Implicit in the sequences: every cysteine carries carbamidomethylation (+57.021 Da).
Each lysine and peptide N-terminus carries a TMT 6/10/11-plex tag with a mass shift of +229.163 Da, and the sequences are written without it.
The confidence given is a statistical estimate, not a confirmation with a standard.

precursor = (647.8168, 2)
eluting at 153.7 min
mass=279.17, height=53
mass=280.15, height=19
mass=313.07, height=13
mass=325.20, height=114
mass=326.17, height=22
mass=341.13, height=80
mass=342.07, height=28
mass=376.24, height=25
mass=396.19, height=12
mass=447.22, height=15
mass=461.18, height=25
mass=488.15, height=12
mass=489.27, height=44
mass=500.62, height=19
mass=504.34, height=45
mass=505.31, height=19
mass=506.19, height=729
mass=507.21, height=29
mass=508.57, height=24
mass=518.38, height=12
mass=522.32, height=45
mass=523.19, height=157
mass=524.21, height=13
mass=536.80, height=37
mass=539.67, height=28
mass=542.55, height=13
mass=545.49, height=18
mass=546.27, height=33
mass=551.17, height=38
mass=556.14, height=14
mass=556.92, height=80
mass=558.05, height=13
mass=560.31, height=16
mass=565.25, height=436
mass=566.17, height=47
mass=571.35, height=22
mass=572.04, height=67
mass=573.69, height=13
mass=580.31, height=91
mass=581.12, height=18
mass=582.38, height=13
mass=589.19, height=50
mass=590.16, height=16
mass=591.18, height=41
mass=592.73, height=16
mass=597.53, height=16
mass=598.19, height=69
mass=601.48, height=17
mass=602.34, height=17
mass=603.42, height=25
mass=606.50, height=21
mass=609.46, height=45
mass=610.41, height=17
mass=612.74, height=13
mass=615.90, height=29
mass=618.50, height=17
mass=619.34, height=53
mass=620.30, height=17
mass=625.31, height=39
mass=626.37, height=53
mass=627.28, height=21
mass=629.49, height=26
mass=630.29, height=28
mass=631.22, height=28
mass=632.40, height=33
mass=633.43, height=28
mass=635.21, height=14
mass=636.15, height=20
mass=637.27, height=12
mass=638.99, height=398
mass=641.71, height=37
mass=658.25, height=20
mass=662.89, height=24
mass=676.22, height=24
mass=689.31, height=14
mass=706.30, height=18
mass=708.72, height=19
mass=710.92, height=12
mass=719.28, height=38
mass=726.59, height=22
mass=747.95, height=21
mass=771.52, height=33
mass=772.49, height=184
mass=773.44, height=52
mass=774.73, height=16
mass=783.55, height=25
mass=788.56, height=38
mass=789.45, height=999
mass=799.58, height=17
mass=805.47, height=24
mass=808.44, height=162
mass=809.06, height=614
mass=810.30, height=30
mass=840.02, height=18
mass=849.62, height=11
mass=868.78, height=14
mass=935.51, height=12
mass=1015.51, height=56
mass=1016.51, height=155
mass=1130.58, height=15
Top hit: ACGASLPENF
Match confidence: confident, 99%
Modifications: only the fixed ones
Formula: C53[13C]4H88N13[15N]O18S
Bonds covered: 4 of 9
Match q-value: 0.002
Source protein: Bifunctional epoxide hydrolase 2 (Ephx2, P80299)
Protein positions: 77-86
Peptide ends: one end was not made by the enzyme
Residues whose order the peaks leave open: A1-C2, G3-S5, P7-E8, N9-F10
Marked peaks:
y4	506.19
y5	619.34
b2	461.18
b6	789.45
b8	1015.51
y4-NH3	489.27
b4-H2O	571.35
b5-H2O	658.25
parent-H2O²⁺	638.99
y4 M+1	507.21
y5 M+1	620.30

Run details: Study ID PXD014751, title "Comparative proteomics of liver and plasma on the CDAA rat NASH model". Sample from Rattus norvegicus. Cleaved with trypsin. MS/MS on Orbitrap Fusion Lumos, fragmentation by CID. The fragment scans are low resolution (about ±0.5 m/z).